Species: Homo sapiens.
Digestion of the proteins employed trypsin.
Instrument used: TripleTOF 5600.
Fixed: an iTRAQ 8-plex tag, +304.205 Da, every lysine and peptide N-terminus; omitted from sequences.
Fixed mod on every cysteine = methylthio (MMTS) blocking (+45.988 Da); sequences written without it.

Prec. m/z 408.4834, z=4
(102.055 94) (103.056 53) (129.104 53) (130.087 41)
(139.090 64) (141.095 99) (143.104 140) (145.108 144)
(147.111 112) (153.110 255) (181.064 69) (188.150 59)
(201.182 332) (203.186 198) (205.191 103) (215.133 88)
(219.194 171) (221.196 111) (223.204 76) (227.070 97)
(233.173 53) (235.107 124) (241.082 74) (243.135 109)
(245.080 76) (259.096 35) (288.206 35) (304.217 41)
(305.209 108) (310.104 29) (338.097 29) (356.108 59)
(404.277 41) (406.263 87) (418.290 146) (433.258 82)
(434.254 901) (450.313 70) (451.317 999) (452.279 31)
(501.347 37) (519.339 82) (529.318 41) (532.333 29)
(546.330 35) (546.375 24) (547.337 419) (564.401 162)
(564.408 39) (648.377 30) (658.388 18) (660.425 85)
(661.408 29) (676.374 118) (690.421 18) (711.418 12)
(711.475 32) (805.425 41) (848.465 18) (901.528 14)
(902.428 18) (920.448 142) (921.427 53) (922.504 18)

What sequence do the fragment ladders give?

With m/z 408.4834 and charge 4+, the precursor has a neutral mass of 1629.904 Da.

y series read C-terminus first; origin at water plus a proton (19.018):
y1 451.317: +432.299 = K(+304.21)
y2 564.401: +113.084 = L/I
y3 711.475: +147.074 = F
The gap from the last y ion to the whole peptide (MH+) is 919.44, which corresponds to an unassigned stretch

b-ion series, N-terminus onward, starting at 1.007 (a proton):
b1 434.254: +433.247 = E with the terminal +304.21
b2 547.337: +113.083 = L/I
b3 676.374: +129.037 = E
b4 805.425: +129.051 = E
b5 920.448: +115.023 = D
Between the last b ion and the whole peptide (MH+ - H2O): 692.45 = an unassigned stretch

The peptide matched here is ELEEDFIK; its mass is calculated as 1629.908 Da. Caveat: nothing in these steps tells L from I.

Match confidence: 99%
Assigned peaks:
ion	m/z
imm(E)	102.055
internal LE	243.135
tag ion	305.209
a1	406.263
b1	434.254
y1	451.317
a2	519.339
b2	547.337
y2	564.401
b3	676.374
y3	711.475
b4	805.425
b5	920.448